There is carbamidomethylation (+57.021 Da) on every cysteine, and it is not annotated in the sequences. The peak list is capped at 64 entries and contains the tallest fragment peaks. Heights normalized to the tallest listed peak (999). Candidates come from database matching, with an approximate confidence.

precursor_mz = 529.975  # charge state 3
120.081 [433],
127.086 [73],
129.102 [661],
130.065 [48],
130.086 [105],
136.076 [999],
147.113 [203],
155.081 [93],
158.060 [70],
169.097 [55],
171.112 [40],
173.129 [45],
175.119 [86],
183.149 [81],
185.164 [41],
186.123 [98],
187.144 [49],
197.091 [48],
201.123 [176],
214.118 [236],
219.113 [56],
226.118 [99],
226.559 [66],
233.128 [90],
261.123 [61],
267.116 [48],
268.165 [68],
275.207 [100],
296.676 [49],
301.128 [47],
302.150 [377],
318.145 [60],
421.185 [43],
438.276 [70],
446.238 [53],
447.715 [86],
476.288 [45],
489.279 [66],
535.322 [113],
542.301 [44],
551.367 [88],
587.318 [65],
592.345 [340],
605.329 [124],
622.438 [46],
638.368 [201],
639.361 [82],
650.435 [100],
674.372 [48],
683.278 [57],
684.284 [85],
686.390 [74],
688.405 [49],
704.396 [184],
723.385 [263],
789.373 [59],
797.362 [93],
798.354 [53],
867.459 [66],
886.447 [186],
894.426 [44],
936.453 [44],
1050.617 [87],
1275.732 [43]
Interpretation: VNVPQSTKVDLFIK (confidence 80%)
Peak identities: [(147.11, "y1"), (1050.62, "y9"), (1275.73, "y11"), (638.37, "y11²⁺"), (214.12, "b2"), (129.10, "y1-H2O"), (130.09, "y1-NH3"), (197.09, "b2-NH3"), (186.12, "a2"), (120.08, "Imm-F")]

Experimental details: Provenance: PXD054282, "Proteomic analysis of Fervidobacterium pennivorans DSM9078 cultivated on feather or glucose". The sample was sourced from Fervidobacterium pennivorans DSM 9078. Conditions of this sample: strain: DSM 9078; genome: CP003260. Protein digestion was performed with trypsin. The instrument in this experiment was Orbitrap Exploris 480.